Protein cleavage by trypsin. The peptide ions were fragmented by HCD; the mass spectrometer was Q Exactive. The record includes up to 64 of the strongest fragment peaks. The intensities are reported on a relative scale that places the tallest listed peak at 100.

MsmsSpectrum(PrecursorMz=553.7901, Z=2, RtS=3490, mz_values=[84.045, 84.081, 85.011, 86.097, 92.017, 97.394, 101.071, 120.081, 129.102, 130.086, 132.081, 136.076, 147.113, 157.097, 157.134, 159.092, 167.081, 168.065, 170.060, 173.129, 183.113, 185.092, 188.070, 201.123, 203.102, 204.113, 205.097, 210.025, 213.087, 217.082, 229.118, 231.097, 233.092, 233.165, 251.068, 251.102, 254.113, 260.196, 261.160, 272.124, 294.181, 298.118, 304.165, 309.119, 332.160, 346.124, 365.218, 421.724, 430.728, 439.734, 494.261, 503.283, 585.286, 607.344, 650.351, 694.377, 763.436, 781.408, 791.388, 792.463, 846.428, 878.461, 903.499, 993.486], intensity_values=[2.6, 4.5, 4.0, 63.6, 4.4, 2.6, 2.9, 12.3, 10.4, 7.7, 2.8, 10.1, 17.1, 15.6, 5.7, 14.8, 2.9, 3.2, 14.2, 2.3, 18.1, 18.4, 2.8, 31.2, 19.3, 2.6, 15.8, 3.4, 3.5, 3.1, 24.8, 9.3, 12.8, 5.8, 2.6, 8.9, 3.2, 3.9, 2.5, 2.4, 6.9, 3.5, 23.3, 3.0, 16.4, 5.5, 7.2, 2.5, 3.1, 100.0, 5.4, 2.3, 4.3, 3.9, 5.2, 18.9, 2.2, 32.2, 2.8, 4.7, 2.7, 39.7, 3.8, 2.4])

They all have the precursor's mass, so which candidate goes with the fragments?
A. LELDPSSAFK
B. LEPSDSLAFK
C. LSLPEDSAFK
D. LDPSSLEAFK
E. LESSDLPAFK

Answer: D
The b and y ions that match come to 4 for A, 4 for B, 5 for C, 11 for D and 4 for E.

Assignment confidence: 99%
Marked peaks:
y(8)²⁺ 439.734
L/I immonium 86.097
y(8) 878.461
y(7) 781.408
a(2) 201.123
b(2) 229.118
y(6) 694.377
int(PS) 185.092
y(1) 147.113
int(PS-CO) 157.097
F immonium 120.081
y(1)-H2O 129.102
y(1)-NH3 130.086
y(3) 365.218
y(2) 294.181
y(4) 494.261
K-NH3 immonium 84.081
int(PSSLEA) 585.286
y(5) 607.344
int(DP) 213.087
int(PSS-H2O) 254.113
y(8)-H2O²⁺ 430.728
int(PS-H2O) 167.081
E-H2O immonium 84.045
int(PSS) 272.124
y(9) 993.486